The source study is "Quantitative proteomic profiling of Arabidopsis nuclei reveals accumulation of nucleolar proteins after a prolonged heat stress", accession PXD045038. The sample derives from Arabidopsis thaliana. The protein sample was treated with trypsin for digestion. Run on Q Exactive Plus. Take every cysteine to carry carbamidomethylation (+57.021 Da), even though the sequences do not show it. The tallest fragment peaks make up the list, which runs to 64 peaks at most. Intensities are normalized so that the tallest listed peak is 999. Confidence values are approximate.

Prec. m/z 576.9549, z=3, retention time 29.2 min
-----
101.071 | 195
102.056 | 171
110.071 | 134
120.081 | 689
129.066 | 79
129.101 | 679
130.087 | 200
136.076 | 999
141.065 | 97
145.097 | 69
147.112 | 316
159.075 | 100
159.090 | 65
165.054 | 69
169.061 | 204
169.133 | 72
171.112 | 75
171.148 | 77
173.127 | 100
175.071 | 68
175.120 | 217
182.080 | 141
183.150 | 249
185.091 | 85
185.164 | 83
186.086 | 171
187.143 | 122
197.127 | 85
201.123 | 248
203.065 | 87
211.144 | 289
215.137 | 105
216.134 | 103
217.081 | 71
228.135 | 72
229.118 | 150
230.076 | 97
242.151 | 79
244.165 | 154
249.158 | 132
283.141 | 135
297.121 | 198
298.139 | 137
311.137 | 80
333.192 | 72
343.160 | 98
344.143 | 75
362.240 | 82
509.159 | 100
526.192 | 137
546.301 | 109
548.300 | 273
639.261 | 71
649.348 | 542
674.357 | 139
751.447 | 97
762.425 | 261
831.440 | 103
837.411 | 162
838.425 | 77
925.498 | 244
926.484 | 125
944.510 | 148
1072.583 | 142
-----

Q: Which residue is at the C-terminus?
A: The residue is lysine (K).

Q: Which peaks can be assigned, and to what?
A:
y1: 147.112
y3: 362.240
y5: 548.300
y6: 649.348
y7: 762.425
y8: 925.498
y9: 1072.583
y1-H2O: 129.101
y1-NH3: 130.087
b2-H2O: 169.061
b3-H2O: 297.121
b5-H2O: 526.192
b6-H2O: 639.261
a1: 102.056
a2: 159.075
int(GQ): 186.086
int(IT-CO): 187.143
int(IT-H2O): 197.127
int(DI-CO): 201.123
int(IT): 215.137
int(SK): 216.134
int(ES): 217.081
int(DI): 229.118
int(ND): 230.076
int(FY-CO): 283.141
int(FY): 311.137
int(NDI): 343.160
imm(Q): 101.071
imm(F): 120.081
imm(Y): 136.076

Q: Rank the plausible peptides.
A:
  EGQNDIFYITGESKK - confident

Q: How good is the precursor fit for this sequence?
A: Referenced to the computed m/z of 576.9528, the error is +3.6 ppm.